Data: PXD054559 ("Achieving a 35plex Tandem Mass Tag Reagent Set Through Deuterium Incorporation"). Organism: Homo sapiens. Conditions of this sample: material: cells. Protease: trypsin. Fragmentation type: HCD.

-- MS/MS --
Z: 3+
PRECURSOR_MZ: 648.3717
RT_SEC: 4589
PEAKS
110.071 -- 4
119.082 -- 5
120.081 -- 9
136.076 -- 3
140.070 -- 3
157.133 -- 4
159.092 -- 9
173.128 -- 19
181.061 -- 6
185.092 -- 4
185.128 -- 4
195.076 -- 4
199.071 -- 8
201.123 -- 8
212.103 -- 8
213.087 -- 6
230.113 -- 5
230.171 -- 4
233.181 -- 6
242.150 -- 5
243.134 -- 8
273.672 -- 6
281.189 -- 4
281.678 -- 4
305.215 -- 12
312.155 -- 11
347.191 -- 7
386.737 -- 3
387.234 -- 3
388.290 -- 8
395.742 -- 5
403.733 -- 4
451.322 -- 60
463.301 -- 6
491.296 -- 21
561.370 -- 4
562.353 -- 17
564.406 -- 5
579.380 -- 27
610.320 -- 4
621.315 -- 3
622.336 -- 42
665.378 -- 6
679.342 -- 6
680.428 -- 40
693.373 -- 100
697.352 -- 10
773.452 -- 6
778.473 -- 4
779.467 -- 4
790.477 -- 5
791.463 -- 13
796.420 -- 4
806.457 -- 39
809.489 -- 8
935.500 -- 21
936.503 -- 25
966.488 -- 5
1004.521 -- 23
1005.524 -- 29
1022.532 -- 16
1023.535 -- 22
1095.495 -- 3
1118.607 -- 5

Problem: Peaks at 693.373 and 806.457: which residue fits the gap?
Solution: The peaks are 113.084 apart, matching leucine or isoleucine (L/I) with residue mass 113.084.

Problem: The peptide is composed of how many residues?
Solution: Length: 11 residues.

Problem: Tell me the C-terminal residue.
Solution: Lysine, symbol K.

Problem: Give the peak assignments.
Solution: internal-AL-CO at 157.13, W immonium at 159.09, internal-SL-CO at 173.13, internal-AL at 185.13, internal-SL at 201.12, internal-QT-H2O at 212.10, internal-QT at 230.11, internal-LQ at 242.15, internal-LE at 243.13, y2-NH3²⁺ at 281.68, intact tag at 305.22, y4-H2O²⁺ at 395.74, y1 at 451.32, a1 at 463.30, b1 at 491.30, y2-H2O at 561.37, y2-NH3 at 562.35, y2 at 579.38, b2 at 622.34, a3 at 665.38, y3 at 680.43, b3 at 693.37, y4-H2O at 790.48, y4-NH3 at 791.46, b4 at 806.46, b5 at 935.50, b6-H2O at 1004.52, b6-H2O isotope at 1005.52, b6 at 1022.53

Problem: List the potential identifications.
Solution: [TMTpro]-WMALESLQTQK[TMTpro] (prob. 0.99)

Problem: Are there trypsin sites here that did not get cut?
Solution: Zero.

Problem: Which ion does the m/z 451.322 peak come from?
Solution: The ion y1 gives the peak at m/z 451.322; it corresponds to the last residue (K), charge 1+.